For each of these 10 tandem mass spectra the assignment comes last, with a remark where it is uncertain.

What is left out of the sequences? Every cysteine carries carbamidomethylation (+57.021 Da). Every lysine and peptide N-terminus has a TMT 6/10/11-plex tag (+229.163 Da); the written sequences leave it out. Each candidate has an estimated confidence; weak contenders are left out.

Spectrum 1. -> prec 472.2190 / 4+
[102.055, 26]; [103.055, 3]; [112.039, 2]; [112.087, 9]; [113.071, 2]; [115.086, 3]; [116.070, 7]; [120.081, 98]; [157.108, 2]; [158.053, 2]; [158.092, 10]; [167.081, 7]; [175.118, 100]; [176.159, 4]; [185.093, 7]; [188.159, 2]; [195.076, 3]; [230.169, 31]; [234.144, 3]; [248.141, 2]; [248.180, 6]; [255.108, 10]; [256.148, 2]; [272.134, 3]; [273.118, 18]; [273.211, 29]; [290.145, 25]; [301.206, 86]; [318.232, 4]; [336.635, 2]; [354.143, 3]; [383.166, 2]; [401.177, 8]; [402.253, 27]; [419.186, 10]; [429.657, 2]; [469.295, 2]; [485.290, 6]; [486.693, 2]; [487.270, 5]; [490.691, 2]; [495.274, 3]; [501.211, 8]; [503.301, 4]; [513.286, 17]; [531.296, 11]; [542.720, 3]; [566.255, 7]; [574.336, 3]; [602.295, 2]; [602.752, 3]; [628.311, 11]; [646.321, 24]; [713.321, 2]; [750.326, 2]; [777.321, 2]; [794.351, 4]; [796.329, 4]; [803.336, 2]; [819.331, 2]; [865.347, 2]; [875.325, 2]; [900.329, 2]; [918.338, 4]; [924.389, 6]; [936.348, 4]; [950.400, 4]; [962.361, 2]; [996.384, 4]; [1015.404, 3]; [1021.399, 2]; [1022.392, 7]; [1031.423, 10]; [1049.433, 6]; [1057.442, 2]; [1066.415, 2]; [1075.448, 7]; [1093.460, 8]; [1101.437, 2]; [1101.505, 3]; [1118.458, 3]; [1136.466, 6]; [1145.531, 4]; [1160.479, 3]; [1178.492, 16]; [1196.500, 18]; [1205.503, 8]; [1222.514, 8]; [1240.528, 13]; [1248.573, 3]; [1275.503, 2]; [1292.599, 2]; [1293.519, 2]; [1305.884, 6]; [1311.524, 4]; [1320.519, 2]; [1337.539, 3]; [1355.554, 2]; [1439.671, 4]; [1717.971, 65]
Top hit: no reliable match

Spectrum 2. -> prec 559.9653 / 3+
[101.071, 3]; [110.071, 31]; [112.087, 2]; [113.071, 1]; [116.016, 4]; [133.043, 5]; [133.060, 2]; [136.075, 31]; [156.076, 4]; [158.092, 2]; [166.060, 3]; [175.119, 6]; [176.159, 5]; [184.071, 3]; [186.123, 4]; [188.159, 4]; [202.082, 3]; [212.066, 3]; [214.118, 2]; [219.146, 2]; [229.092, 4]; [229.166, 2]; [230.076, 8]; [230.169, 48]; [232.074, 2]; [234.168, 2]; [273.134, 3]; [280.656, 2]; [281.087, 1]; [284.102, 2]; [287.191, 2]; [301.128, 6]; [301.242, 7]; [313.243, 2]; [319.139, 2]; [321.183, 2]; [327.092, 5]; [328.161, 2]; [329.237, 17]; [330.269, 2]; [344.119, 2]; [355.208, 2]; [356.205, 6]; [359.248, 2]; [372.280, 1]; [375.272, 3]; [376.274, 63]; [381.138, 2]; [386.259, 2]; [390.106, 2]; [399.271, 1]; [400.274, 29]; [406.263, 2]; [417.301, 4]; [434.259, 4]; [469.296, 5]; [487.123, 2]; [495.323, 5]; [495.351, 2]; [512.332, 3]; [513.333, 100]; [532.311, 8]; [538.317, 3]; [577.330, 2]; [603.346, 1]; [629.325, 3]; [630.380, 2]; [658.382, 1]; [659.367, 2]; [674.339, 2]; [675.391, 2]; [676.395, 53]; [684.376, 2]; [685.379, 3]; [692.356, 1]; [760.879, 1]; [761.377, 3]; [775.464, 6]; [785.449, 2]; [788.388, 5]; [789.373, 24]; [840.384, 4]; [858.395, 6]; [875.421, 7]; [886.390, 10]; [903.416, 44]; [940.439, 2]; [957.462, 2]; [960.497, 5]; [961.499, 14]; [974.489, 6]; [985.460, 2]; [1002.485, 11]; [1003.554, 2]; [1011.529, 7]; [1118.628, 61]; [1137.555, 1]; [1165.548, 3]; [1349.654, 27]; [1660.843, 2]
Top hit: VACNN[Deamidated]NVYHK - 0.55; VACN[Deamidated]NNVYHK - 0.30; VACNNN[Deamidated]VYHK - 0.15
Fragment assignments for the leading candidate:
y(1): 376.274
y(2): 513.333
y(3): 676.395
y(4): 775.464
y(9): 1349.654
b(1): 329.237
b(2): 400.274
b(5): 789.373
b(6): 903.416
b(7): 1002.485
b(8): 1165.548
y(1)-NH3: 359.248
y(2)-H2O: 495.323
y(3)-H2O: 658.382
y(3)-NH3: 659.367
b(6)-NH3: 886.390
b(7)-NH3: 985.460
a(1): 301.242
a(2): 372.280
a(3): 532.311
a(5): 761.377
a(6): 875.421
a(7): 974.489
a(8): 1137.555
int. NV-CO: 186.123
int. NN[Deamidated]-CO: 202.082
int. NV: 214.118
int. NN[Deamidated]: 230.076
int. AC: 232.074
int. YH-CO: 273.134
int. YH: 301.128
int. NN[Deamidated]N: 344.119
int. CNN[Deamidated]: 390.106
imm. H: 110.071
imm. C(cam): 133.043
imm. Y: 136.075
intact tag: 230.169

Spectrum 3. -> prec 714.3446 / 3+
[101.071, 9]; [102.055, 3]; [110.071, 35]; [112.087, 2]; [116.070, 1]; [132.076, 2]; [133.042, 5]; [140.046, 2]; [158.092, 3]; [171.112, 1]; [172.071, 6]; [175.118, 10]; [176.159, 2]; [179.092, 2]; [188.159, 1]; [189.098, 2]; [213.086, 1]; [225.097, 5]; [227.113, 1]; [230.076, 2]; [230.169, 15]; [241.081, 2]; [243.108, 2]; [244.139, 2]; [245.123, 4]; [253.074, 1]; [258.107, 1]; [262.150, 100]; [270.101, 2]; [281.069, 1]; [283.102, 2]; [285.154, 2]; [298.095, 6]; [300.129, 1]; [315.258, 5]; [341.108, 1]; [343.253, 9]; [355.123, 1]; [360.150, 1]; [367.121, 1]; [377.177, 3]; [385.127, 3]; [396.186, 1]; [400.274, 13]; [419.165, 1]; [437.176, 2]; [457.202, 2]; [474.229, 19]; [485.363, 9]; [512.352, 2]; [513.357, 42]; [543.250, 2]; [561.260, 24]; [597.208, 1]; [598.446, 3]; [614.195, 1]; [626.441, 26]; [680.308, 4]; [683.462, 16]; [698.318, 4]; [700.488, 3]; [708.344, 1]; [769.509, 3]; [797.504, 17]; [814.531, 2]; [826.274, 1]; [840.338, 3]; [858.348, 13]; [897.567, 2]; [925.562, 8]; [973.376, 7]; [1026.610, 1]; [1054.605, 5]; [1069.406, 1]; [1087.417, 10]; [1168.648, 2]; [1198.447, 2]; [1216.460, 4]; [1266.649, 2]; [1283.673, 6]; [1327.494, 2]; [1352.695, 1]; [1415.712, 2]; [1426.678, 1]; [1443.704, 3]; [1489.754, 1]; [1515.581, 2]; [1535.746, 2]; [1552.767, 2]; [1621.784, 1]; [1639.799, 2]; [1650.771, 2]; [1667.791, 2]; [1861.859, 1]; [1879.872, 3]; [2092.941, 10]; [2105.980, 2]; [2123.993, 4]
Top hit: IGIIGNQENDCHSPDSR - 0.75; other - 0.25
Fragment assignments:
y(1): 175.118
y(2): 262.150
y(3): 377.177
y(4): 474.229
y(5): 561.260
y(6): 698.318
y(7): 858.348
y(8): 973.376
y(9): 1087.417
y(10): 1216.460
y(13): 1515.581
b(1): 343.253
b(2): 400.274
b(3): 513.357
b(4): 626.441
b(5): 683.462
b(6): 797.504
b(7): 925.562
b(8): 1054.605
b(9): 1168.648
b(10): 1283.673
b(11): 1443.704
b(13): 1667.791
b(15): 1879.872
y(1)-NH3: 158.092
y(2)-H2O: 244.139
y(2)-NH3: 245.123
y(3)-NH3: 360.150
y(4)-NH3: 457.202
y(5)-H2O: 543.250
y(6)-H2O: 680.308
y(7)-H2O: 840.338
y(9)-H2O: 1069.406
y(10)-H2O: 1198.447
y(11)-NH3: 1327.494
b(10)-NH3: 1266.649
b(11)-NH3: 1426.678
b(13)-NH3: 1650.771
b(15)-H2O: 1861.859
a(1): 315.258
a(3): 485.363
a(4): 598.446
a(6): 769.509
a(7): 897.567
a(8): 1026.610
a(11): 1415.712
a(13): 1639.799
prec-H2O^3: 708.344
int. GI: 171.112
int. GN: 172.071
int. PD: 213.086
int. HS: 225.097
int. ND: 230.076
int. NQ: 243.108
int. QE: 258.107
int. CH-CO: 270.101
int. IGN: 285.154
int. CH: 298.095
int. GNQ: 300.129
int. CHS: 385.127
int. HSPD: 437.176
imm. Q: 101.071
imm. E: 102.055
imm. H: 110.071
imm. R-NH3: 112.087
imm. C(cam): 133.042
intact tag: 230.169

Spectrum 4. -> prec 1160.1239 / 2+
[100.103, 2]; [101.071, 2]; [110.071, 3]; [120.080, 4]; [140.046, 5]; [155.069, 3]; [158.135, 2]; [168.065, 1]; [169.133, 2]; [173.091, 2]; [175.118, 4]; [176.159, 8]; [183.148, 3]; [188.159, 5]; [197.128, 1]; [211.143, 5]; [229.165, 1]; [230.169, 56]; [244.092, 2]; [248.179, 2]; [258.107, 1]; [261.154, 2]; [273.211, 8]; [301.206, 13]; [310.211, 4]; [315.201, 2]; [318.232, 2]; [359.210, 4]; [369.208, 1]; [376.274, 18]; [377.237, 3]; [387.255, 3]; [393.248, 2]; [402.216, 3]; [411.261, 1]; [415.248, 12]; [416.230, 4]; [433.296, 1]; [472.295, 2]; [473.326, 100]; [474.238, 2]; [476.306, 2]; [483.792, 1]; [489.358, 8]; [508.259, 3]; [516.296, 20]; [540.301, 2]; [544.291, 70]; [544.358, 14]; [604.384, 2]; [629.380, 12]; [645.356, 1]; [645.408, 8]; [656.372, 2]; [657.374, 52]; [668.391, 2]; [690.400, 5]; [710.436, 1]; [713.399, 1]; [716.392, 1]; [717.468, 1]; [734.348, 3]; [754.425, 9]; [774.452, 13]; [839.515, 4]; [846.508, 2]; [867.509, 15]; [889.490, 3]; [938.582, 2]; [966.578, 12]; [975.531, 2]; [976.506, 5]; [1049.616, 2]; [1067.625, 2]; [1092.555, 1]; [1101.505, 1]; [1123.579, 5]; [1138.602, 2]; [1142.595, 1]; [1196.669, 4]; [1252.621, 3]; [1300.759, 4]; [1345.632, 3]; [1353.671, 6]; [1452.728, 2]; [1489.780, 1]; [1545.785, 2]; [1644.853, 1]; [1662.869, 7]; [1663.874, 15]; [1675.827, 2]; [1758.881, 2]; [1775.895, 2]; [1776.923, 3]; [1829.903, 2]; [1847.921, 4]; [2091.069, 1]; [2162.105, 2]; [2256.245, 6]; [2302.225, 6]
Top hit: ANQ[Deamidated]LPLVTEFSDETAPK - 0.80; AN[Deamidated]QLPLVTEFSDETAPK - 0.15
Fragment assignments for the leading candidate:
y(1): 376.274
y(2): 473.326
y(3): 544.358
y(4): 645.408
y(5): 774.452
y(7): 976.506
y(8): 1123.579
y(9): 1252.621
y(10): 1353.671
y(11): 1452.728
y(13): 1662.869
b(1): 301.206
b(2): 415.248
b(3): 544.291
b(4): 657.374
b(5): 754.425
b(6): 867.509
b(7): 966.578
b(8): 1067.625
b(9): 1196.669
b(12): 1545.785
b(14): 1775.895
y(13)-H2O: 1644.853
b(8)-H2O: 1049.616
b(15)-NH3: 1829.903
a(1): 273.211
a(2): 387.255
a(3): 516.296
a(4): 629.380
a(6): 839.515
a(7): 938.582
int. TA: 173.091
int. LP-CO: 183.148
int. LP: 211.143
int. NQ[Deamidated]: 244.092
int. PLV: 310.211
int. PLVT: 411.261
int. PLVTE: 540.301
imm. F: 120.080
intact tag: 230.169

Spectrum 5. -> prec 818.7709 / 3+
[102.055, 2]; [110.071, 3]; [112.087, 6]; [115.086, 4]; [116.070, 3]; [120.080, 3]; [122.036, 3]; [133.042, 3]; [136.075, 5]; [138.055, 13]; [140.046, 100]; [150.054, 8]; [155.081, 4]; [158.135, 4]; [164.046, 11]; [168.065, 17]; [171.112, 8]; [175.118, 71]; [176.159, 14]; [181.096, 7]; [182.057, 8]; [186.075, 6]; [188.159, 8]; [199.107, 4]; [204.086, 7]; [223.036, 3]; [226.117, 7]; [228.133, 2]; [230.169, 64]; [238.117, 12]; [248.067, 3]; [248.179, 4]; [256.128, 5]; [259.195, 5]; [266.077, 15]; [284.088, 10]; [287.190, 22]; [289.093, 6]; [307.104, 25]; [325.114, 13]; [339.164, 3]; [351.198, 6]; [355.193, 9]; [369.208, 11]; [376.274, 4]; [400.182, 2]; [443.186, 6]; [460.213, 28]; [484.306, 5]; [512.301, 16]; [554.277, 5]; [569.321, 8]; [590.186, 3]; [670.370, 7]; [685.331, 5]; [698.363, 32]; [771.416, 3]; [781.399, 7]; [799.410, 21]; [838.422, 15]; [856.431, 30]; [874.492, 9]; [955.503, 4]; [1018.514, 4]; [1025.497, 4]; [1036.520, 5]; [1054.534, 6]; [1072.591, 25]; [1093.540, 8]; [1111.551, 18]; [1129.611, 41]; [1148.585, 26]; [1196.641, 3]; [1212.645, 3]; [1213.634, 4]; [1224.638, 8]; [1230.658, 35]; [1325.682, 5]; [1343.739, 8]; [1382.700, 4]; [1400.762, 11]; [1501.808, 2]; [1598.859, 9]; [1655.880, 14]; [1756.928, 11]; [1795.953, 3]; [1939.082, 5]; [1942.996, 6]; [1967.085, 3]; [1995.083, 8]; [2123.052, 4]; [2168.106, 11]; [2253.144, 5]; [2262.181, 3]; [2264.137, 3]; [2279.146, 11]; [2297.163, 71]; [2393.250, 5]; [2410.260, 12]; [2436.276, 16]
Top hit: GPQGETGPTGLTGPTGKP[Oxidation]GDR - 0.70; other - 0.30
Fragment assignments:
y(1): 175.118
y(4): 460.213
y(6): 874.492
y(8): 1072.591
y(9): 1129.611
y(10): 1230.658
y(11): 1343.739
y(12): 1400.762
y(13): 1501.808
y(14): 1598.859
y(15): 1655.880
y(16): 1756.928
y(18): 1942.996
y(20): 2168.106
b(1): 287.190
b(3): 512.301
b(4): 569.321
b(5): 698.363
b(6): 799.410
b(7): 856.431
b(9): 1054.534
b(10): 1111.551
b(11): 1224.638
b(12): 1325.682
b(13): 1382.700
b(17): 1995.083
y(4)-NH3: 443.186
y(10)-H2O: 1212.645
y(10)-NH3: 1213.634
b(6)-H2O: 781.399
b(7)-H2O: 838.422
b(9)-H2O: 1036.520
b(10)-H2O: 1093.540
b(20)-H2O: 2262.181
a(1): 259.195
a(3): 484.306
a(5): 670.370
a(6): 771.416
a(11): 1196.641
a(17): 1967.085
int. GP: 155.081
int. GL: 171.112
int. PT-H2O: 181.096
int. PT: 199.107
int. PQ: 226.117
int. TGP-H2O: 238.117
int. TGP: 256.128
int. PTGL: 369.208
imm. E: 102.055
imm. R-NH3: 112.087
intact tag: 230.169

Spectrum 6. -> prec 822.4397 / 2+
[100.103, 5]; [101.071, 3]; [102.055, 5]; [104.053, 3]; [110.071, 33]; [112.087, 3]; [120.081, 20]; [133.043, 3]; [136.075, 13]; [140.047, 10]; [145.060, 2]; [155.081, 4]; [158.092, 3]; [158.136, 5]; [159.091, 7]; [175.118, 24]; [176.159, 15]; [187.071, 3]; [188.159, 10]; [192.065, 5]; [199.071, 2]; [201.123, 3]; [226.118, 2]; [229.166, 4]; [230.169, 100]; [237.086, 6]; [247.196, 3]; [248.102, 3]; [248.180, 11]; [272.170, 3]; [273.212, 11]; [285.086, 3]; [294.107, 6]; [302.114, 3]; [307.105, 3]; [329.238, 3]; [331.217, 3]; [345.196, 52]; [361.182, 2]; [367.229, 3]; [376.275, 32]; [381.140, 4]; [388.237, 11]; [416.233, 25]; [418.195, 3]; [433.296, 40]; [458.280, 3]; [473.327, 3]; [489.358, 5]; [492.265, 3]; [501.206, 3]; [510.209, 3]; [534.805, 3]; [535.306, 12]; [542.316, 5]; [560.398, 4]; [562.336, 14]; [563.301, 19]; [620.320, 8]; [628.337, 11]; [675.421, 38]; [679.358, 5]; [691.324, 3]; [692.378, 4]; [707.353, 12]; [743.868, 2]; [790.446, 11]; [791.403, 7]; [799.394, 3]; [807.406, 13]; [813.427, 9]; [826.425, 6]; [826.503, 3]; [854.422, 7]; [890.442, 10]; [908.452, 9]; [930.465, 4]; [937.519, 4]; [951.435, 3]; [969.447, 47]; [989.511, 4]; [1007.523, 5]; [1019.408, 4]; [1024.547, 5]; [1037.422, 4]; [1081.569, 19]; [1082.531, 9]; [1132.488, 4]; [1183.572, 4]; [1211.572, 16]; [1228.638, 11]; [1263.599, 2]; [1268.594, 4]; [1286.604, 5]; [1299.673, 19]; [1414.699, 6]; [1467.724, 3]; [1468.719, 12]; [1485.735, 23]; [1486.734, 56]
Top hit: N[Deamidated]AFGSFDLEGK - 0.99
Modifications: deamidation on N1
Calculated mass: 1642.8608 Da
Precursor mass error: +2.4 ppm
Cleavages seen: 10 of 10
Fragment assignments:
y(1): 376.275
y(2): 433.296
y(3): 562.336
y(4): 675.421
y(5): 790.446
y(6): 937.519
y(7): 1024.547
y(8): 1081.569
y(9): 1228.638
y(10): 1299.673
b(1): 345.196
b(2): 416.233
b(3): 563.301
b(4): 620.320
b(5): 707.353
b(6): 854.422
b(7): 969.447
b(8): 1082.531
b(9): 1211.572
b(10): 1268.594
y(7)-NH3: 1007.523
b(7)-H2O: 951.435
a(2): 388.237
a(3): 535.306
a(5): 679.358
a(6): 826.425
a(9): 1183.572
prec-H2O^2: 813.427
int. GS: 145.060
int. EG: 187.071
imm. E: 102.055
imm. F: 120.081
intact tag: 230.169

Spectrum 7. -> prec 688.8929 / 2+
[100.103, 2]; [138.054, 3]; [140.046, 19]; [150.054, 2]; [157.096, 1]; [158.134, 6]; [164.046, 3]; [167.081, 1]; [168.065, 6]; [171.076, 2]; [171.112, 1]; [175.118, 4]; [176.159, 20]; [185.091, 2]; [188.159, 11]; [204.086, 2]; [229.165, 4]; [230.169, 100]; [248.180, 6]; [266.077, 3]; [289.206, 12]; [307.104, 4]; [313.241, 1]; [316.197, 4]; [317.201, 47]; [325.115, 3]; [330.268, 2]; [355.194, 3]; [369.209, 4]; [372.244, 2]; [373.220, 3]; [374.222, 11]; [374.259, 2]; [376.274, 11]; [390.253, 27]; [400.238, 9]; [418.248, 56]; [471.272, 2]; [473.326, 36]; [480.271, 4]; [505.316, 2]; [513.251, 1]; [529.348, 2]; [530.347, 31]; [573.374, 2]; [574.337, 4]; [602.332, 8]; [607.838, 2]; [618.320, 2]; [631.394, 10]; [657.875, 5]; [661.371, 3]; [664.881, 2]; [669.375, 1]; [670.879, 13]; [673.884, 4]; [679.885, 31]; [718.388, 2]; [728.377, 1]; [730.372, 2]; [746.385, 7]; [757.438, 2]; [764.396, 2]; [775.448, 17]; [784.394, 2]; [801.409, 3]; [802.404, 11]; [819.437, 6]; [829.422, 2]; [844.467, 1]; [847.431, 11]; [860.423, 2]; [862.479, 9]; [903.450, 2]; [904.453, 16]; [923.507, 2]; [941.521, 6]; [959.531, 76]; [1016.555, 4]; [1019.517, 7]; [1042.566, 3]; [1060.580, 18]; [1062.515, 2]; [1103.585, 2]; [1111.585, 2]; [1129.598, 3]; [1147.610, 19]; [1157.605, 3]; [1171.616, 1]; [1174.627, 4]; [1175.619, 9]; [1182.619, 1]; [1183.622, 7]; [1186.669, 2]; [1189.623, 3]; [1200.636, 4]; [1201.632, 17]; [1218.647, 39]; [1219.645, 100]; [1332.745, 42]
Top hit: STPSSGTGPK - 0.99
Modifications: only the fixed ones
Calculated mass: 1375.7713 Da
Precursor mass error: -0.0 ppm
Cleavages seen: 8 of 9
Fragment assignments:
y(1): 376.274
y(2): 473.326
y(3): 530.347
y(4): 631.394
y(6): 775.448
y(7): 862.479
y(8): 959.531
y(8)^2: 480.271
y(9): 1060.580
b(1): 317.201
b(2): 418.248
b(4): 602.332
b(6): 746.385
b(7): 847.431
b(8): 904.453
y(6)-H2O: 757.438
y(7)-H2O: 844.467
y(8)-H2O: 941.521
y(9)-H2O: 1042.566
b(2)-H2O: 400.238
b(6)-H2O: 728.377
b(7)-H2O: 829.422
a(1): 289.206
a(2): 390.253
a(4): 574.337
a(6): 718.388
a(7): 819.437
prec-H2O^2: 679.885
int. PS-CO: 157.096
int. PS-H2O: 167.081
int. PS: 185.091
intact tag: 230.169

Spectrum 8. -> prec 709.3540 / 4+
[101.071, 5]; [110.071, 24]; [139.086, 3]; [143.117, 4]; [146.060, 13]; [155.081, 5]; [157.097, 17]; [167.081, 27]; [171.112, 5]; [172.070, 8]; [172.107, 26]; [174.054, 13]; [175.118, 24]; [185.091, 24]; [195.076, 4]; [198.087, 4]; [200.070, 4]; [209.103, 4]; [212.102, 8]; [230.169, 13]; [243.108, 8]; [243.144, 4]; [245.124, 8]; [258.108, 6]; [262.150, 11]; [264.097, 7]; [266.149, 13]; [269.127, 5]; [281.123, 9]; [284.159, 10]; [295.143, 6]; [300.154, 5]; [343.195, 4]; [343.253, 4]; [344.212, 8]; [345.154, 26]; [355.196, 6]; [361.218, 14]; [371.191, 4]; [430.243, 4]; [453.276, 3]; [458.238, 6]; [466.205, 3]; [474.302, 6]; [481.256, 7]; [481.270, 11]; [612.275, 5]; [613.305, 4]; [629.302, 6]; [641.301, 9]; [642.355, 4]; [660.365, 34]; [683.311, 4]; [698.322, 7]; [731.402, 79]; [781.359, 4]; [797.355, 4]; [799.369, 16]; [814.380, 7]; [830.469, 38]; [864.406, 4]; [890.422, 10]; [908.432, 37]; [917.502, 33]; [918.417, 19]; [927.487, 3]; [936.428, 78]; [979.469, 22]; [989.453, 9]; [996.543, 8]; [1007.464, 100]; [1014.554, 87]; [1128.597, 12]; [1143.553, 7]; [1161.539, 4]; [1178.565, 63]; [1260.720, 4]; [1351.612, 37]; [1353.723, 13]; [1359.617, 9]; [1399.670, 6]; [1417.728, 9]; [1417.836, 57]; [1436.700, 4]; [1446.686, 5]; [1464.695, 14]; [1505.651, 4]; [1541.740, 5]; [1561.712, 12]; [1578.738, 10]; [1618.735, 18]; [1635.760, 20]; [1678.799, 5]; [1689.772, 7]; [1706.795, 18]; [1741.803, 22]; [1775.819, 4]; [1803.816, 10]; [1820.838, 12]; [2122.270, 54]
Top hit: NHCGTHAPGW[Trp->Kynurenin]LNGANPSVAEGIVSR - 0.90
Modifications: oxidation to kynurenine on W10
Calculated mass: 2833.3881 Da
Precursor mass error: -0.4 ppm
Cleavages seen: 22 of 24
Fragment assignments:
y(1): 175.118
y(2): 262.150
y(3): 361.218
y(4): 474.302
y(6): 660.365
y(7): 731.402
y(8): 830.469
y(9): 917.502
y(10): 1014.554
y(11): 1128.597
b(1): 344.212
b(2): 481.270
b(3): 641.301
b(4): 698.322
b(5): 799.369
b(6): 936.428
b(7): 1007.464
b(9): 1161.539
b(10): 1351.612
b(11): 1464.695
b(12): 1578.738
b(13): 1635.760
b(14): 1706.795
b(15): 1820.838
y(2)-NH3: 245.124
y(3)-H2O^2: 172.107
y(6)-H2O: 642.355
y(10)-H2O: 996.543
b(5)-H2O: 781.359
b(6)-H2O: 918.417
b(7)-H2O: 989.453
b(11)-H2O: 1446.686
b(12)-NH3: 1561.712
b(13)-NH3: 1618.735
b(14)-NH3: 1689.772
b(15)-NH3: 1803.816
a(2): 453.276
a(3): 613.305
a(6): 908.432
a(7): 979.469
a(11): 1436.700
a(14): 1678.799
int. VA-CO: 143.117
int. PG: 155.081
int. PS-CO: 157.097
int. PS-H2O: 167.081
int. VA: 171.112
int. NG: 172.070
int. PS: 185.091
int. HA: 209.103
int. NP: 212.102
int. NGA: 243.108
int. AEG: 258.108
int. PSV-H2O: 266.149
int. PSV: 284.159
int. VAE: 300.154
int. PGW[Trp->Kynurenin]: 345.154
int. PSVA: 355.196
int. AEGI: 371.191
int. PGW[Trp->Kynurenin]L: 458.238
int. PGW[Trp->Kynurenin]LNG: 629.302
imm. H: 110.071
intact tag: 230.169

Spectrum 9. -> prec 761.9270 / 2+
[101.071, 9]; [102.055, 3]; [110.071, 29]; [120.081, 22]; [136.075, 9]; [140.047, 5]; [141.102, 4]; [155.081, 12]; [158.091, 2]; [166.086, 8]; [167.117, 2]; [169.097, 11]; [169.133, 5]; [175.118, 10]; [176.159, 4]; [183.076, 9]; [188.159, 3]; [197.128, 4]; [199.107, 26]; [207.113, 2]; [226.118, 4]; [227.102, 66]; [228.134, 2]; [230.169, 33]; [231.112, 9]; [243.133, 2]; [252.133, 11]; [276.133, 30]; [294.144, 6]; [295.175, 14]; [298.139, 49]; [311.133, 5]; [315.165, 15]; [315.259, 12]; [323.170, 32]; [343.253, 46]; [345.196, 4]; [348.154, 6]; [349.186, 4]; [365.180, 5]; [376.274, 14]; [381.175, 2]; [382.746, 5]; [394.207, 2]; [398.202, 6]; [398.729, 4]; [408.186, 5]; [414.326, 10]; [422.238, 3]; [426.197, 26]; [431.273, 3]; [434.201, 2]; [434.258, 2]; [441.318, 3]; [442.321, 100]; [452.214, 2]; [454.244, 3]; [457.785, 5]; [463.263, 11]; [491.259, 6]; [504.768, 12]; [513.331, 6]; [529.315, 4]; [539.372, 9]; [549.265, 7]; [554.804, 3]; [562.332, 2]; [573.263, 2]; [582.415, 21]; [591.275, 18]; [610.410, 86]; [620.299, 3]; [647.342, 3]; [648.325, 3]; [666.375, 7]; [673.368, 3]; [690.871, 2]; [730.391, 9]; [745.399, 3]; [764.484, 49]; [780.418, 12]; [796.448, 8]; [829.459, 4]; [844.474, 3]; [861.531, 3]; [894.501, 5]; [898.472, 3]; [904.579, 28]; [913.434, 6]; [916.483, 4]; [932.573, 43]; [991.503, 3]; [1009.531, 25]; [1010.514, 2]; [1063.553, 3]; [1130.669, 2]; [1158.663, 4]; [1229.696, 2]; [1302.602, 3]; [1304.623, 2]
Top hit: IVPAPGPAPEAQF - 0.99
Modifications: only the fixed ones
Calculated mass: 1521.8394 Da
Precursor mass error: +0.0 ppm
Cleavages seen: 10 of 12
Fragment assignments:
y(1): 166.086
y(2): 294.144
y(3): 365.180
y(5): 591.275
y(9): 913.434
b(1): 343.253
b(2): 442.321
b(3): 539.372
b(4): 610.410
b(6): 764.484
b(7): 861.531
b(8): 932.573
b(10): 1158.663
b(11): 1229.696
y(2)-H2O: 276.133
y(3)-NH3: 348.154
y(5)-H2O: 573.263
a(1): 315.259
a(2): 414.326
a(4): 582.415
a(8): 904.579
a(10): 1130.669
int. APG: 226.118
int. PGP: 252.133
int. APE: 298.139
int. PAPG: 323.170
int. PEAQ: 426.197
int. PAPGPA: 491.259
int. PGPAPE: 549.265
imm. Q: 101.071
imm. E: 102.055
imm. F: 120.081
intact tag: 230.169

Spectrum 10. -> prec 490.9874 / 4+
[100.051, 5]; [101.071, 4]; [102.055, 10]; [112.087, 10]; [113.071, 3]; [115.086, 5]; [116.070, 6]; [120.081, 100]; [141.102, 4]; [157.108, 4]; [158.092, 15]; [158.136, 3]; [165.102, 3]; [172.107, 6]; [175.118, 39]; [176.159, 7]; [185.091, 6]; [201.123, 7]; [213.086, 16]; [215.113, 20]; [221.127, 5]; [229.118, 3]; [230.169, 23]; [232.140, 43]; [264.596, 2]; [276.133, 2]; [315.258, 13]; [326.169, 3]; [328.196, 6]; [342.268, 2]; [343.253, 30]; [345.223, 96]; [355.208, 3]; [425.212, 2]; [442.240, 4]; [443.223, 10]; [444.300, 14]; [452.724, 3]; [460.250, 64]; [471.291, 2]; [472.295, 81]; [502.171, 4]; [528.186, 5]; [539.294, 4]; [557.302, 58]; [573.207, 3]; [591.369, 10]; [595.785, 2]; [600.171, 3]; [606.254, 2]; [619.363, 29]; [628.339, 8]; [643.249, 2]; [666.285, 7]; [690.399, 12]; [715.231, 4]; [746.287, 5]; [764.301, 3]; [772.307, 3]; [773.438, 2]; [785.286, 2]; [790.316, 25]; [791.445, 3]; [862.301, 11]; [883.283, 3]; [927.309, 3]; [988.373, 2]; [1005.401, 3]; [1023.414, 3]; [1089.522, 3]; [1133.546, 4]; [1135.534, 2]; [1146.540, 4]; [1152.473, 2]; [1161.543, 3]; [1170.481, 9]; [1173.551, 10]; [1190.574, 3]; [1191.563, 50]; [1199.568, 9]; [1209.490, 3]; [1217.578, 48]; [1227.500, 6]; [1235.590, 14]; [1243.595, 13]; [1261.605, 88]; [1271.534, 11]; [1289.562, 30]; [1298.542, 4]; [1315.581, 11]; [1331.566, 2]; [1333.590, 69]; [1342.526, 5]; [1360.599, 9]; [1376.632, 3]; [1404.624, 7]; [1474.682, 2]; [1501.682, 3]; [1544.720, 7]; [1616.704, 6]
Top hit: IEFATFQGGDAPDIGR with a calcium ion in place of two protons (+37.947 Da) (unlocalised) - 0.90
Fragment assignments:
y(1): 175.118
y(2): 232.140
y(3): 345.223
y(4): 460.250
y(5): 557.302
y(6): 628.339
y(10): 1023.414
y(11): 1170.481
y(12): 1271.534
b(1): 343.253
b(2): 472.295
b(3): 619.363
b(4): 690.399
b(5): 791.445
b(10): 1333.590
b(11): 1404.624
b(12): 1501.682
b(13): 1616.704
y(1)-H2O: 157.108
y(1)-NH3: 158.092
y(2)-NH3: 215.113
y(3)-NH3: 328.196
y(4)-H2O: 442.240
y(4)-NH3: 443.223
y(5)-H2O: 539.294
y(10)-H2O: 1005.401
y(11)-H2O: 1152.473
b(5)-H2O: 773.438
b(10)-H2O: 1315.581
a(1): 315.258
a(2): 444.300
a(3): 591.369
a(11): 1376.632
int. PD-CO: 185.091
int. DI-CO: 201.123
int. PD: 213.086
int. DI: 229.118
int. FQ: 276.133
int. PDI: 326.169
imm. Q: 101.071
imm. E: 102.055
imm. R-NH3: 112.087
imm. F: 120.081
intact tag: 230.169

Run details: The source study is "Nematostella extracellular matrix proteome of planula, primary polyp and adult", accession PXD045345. Organism: Nematostella vectensis. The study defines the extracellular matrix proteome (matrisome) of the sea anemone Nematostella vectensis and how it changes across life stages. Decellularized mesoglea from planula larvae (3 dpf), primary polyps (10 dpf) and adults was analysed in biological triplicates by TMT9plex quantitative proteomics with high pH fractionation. The proteins had been digested by trypsin. The measurements were made on Q Exactive.